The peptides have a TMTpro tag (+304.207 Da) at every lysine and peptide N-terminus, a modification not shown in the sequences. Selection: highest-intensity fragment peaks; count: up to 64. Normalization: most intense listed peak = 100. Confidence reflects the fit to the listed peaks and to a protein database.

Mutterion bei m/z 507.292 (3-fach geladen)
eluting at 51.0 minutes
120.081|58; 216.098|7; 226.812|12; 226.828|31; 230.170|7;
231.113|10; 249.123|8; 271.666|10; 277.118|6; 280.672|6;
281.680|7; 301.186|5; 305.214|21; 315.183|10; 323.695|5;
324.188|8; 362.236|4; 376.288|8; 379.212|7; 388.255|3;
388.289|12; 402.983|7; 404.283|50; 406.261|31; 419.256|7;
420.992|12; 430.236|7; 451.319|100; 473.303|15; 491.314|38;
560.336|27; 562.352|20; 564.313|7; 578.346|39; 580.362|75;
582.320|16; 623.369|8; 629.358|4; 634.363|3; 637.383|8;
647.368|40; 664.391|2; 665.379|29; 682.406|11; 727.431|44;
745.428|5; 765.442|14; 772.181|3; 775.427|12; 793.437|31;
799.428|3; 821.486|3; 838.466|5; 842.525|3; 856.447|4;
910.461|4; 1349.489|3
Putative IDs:
1. VSSSQFEK, probability 99%
PTMs: only the fixed ones | Chemical formula: C55[13C]14H112N12[15N]4O21 | Calculated mass: 1518.8539 Da | Matched intensity: 71% | Cleavages seen: 7 of 7
Explained peaks:
120.081|58 (immonium F); 216.098|7 (internal SQ); 226.812|12 (?); 226.828|31 (?); 230.170|7 (?);
231.113|10 (?); 249.123|8 (internal FE-CO); 271.666|10 (?); 277.118|6 (internal FE); 280.672|6 (?);
281.680|7 (y2-H2O++); 301.186|5 (?); 305.214|21 (intact tag); 315.183|10 (?); 323.695|5 (?);
324.188|8 (?); 362.236|4 (?); 376.288|8 (a1+); 379.212|7 (?); 388.255|3 (?);
388.289|12 (?); 402.983|7 (?); 404.283|50 (b1+); 406.261|31 (?); 419.256|7 (?);
420.992|12 (?); 430.236|7 (?); 451.319|100 (y1+); 473.303|15 (b2-H2O+); 491.314|38 (b2+);
560.336|27 (b3-H2O+); 562.352|20 (y2-H2O+); 564.313|7 (?); 578.346|39 (b3+); 580.362|75 (y2+);
582.320|16 (?); 623.369|8 (?); 629.358|4 (?); 634.363|3 (?); 637.383|8 (a4+);
647.368|40 (b4-H2O+); 664.391|2 (?); 665.379|29 (b4+); 682.406|11 (?); 727.431|44 (y3+);
745.428|5 (?); 765.442|14 (a5+); 772.181|3 (?); 775.427|12 (b5-H2O+); 793.437|31 (b5+);
799.428|3 (?); 821.486|3 (?); 838.466|5 (y4-NH3+); 842.525|3 (?); 856.447|4 (?);
910.461|4 (?); 1349.489|3 (?)

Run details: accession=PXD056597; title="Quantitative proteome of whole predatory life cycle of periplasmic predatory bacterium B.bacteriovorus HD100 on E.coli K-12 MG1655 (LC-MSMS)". Species sampled: Bdellovibrio bacteriovorus HD100. The sample: strain: HD100 and K-12 MG1655; material: cell pellet; genotype: wild type; medium: Ca/HEPES buffer. Cleaved with trypsin. Measured on Orbitrap Fusion Lumos.